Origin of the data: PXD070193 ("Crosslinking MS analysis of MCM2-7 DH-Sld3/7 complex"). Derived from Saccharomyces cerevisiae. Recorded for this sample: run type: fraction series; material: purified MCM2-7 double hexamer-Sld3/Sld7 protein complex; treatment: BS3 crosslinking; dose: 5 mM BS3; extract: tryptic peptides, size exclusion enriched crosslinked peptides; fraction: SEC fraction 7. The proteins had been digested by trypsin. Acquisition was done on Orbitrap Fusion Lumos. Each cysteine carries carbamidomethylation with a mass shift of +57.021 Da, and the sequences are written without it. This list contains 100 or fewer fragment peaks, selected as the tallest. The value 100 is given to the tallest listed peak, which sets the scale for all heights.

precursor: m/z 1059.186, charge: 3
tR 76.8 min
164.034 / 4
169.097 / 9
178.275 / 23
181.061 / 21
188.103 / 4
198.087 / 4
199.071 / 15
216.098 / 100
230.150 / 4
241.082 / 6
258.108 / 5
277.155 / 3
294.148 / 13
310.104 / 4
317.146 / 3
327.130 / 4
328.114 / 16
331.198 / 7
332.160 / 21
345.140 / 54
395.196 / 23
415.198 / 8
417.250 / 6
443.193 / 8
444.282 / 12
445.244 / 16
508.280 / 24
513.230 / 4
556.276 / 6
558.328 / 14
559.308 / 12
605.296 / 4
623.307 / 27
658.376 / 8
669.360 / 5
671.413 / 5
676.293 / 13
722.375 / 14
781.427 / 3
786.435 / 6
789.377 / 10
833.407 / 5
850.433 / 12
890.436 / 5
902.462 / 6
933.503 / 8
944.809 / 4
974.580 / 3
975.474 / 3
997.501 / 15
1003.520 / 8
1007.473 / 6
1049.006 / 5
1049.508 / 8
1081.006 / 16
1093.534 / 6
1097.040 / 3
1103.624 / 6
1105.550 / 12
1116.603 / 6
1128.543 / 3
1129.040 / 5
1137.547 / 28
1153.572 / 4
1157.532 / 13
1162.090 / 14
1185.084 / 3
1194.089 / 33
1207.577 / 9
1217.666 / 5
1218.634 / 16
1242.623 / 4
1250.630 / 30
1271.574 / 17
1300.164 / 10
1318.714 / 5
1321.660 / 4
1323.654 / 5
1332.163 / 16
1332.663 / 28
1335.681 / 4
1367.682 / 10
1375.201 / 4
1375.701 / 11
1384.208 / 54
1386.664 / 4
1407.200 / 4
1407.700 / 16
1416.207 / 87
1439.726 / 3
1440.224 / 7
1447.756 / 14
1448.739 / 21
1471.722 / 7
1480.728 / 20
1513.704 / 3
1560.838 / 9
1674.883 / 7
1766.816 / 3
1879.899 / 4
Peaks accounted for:
294.148 → y2
395.196 → y3
508.280 → y4
623.307 → y5
722.375 → y6
850.433 → y7
997.501 → y8
1157.532 → y9
1271.574 → y10
1513.704 → y12
1007.473 → y16^2
1081.006 → y17^2
1137.547 → y18^2
1194.089 → y19^2
1250.630 → y20^2
1332.163 → y21^2
1367.682 → y22^2
1416.207 → y23^2
1480.728 → y24^2
216.098 → b2
345.140 → b3
513.230 → b5
676.293 → b6
789.377 → b7
902.462 → b8
1318.714 → b11
1447.756 → b12
230.150 → y2-64
331.198 → y3-64
444.282 → y4-64
559.308 → y5-64
605.296 → y5-18
658.376 → y6-64
786.435 → y7-64
833.407 → y7-17
933.503 → y8-64
1093.534 → y9-64
1207.577 → y10-64
975.474 → y16-64^2
1049.006 → y17-64^2
1105.550 → y18-64^2
1128.543 → y18-18^2
1129.040 → y18-17^2
1162.090 → y19-64^2
1185.084 → y19-18^2
1218.634 → y20-64^2
1300.164 → y21-64^2
1323.654 → y21-17^2
1335.681 → y22-64^2
1384.208 → y23-64^2
1407.200 → y23-18^2
1407.700 → y23-17^2
1448.739 → y24-64^2
1471.722 → y24-18^2
198.087 → b2-18
199.071 → b2-17
327.130 → b3-18
328.114 → b3-17
188.103 → a2
317.146 → a3
169.097 → int. PA
258.108 → int. QE
277.155 → int. YL
332.160 → int. PAY
445.244 → int. PAYL
558.328 → int. PAYLI
671.413 → int. PAYLII
1049.508 → y17-64^2+i
1332.663 → y21^2+i
Best match: SQEPAYLIIFRENTELNCFQVDLTM(ox)K (confident, 99%)
Modified residues: oxidation on M25 | Theoretical neutral mass: 3174.5366 Da | Explained intensity: 84% | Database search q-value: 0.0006 | Taxon: Saccharomyces cerevisiae | Neutral mass: 3174.536 Da | Order taken from the database: S1-Q2, N13-T14, E15-L16, M25-K26